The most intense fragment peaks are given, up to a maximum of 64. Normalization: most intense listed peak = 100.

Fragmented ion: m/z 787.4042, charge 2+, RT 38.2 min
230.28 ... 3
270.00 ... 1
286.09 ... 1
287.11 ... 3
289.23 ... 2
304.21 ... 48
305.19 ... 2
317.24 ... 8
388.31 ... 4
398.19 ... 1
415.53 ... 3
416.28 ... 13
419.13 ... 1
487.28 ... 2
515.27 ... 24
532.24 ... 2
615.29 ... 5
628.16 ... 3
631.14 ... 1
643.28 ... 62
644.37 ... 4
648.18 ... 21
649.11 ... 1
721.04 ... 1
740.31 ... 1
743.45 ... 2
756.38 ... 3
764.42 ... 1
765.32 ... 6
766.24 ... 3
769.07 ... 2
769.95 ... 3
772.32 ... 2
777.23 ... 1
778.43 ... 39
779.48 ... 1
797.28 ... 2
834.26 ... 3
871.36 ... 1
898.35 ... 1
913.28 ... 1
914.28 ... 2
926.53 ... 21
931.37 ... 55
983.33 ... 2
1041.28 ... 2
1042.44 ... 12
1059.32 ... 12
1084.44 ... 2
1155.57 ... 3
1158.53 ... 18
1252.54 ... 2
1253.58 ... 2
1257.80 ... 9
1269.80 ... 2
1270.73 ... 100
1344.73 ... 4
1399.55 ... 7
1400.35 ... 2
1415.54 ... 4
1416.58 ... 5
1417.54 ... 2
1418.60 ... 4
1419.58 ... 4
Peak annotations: {"1270.73": "b11+", "643.28": "b4+", "931.37": "y9+", "304.21": "y2+", "778.43": "precursor-H2O++", "515.27": "b3+", "926.53": "b7+", "648.18": "y6+", "1158.53": "y11+", "416.28": "b2+", "1059.32": "y10+", "1042.44": "y10-NH3+", "1257.80": "y12+", "317.24": "b1+", "1399.55": "b12+", "615.29": "a4+", "644.37": "b4+ isotope", "388.31": "a2+", "1155.57": "b10+", "834.26": "y8+", "287.11": "y2-NH3+", "1252.54": "b11-H2O+", "983.33": "b8+", "487.28": "a3+", "1084.44": "b9+", "419.13": "y3+", "649.11": "y6+ isotope"}
Peptide matches:
  (tmt)-SVVQPGEGTADER | 0.99
Monoisotopic mass: 1572.7947 Da
Precursor mass error: -0.5 ppm
Matched intensity: 85%
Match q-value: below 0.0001
Protein: Regulating synaptic membrane exocytosis protein 1 (Rims1, Q99NE5)
Residues: 318-330
Organism: Mus musculus
Measured neutral mass: 1572.794 Da
Order not shown by the fragments: G6-E7

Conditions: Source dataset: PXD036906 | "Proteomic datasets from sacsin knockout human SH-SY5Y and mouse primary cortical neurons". The material is from Mus musculus. Protease for the digest: trypsin. Frag. method: CID. Expect fragment mass errors of up to 0.5 m/z.